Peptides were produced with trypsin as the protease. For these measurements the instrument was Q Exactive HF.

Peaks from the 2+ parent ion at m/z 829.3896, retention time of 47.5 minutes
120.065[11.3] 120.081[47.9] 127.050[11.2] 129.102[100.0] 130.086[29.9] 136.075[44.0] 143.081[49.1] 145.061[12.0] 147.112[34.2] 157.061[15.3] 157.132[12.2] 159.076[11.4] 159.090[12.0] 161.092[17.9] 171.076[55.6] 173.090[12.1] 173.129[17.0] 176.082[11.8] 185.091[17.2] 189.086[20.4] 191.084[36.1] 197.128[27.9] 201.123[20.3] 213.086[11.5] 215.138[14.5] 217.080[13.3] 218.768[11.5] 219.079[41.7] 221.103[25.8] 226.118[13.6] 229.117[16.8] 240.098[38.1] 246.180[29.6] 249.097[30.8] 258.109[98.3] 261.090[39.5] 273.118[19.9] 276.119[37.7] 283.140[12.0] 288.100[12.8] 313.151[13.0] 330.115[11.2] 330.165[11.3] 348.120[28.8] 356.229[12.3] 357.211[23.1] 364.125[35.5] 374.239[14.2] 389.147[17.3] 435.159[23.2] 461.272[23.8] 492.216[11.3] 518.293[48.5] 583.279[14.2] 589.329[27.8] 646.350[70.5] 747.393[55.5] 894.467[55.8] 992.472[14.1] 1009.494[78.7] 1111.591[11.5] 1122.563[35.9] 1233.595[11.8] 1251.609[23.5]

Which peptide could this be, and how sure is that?
  TSSMELDFTGAGSQVK [very strong]

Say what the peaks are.
- y1, 147.112
- y2, 246.180
- y3, 374.239
- y4, 461.272
- y5, 518.293
- y6, 589.329
- y7, 646.350
- y8, 747.393
- y9, 894.467
- y10, 1009.494
- y11, 1122.563
- y12, 1251.609
- b2, 189.086
- b3, 276.119
- y1-H2O, 129.102
- y1-NH3, 130.086
- y3-H2O, 356.229
- y3-NH3, 357.211
- y10-NH3, 992.472
- y12-H2O, 1233.595
- b2-H2O, 171.076
- b3-H2O, 258.109
- b4-H2O, 389.147
- a2, 161.092
- int GS-H2O, 127.050
- int GS, 145.061
- int TG, 159.076
- int SM-CO, 191.084
- int LD-CO, 201.123
- int SM, 219.079
- int LD, 229.117
- int ME, 261.090
- int GSQ, 273.118
- int SME, 348.120
- imm F, 120.081

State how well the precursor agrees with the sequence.
The expected m/z is 829.3905, making the error -1.1 ppm.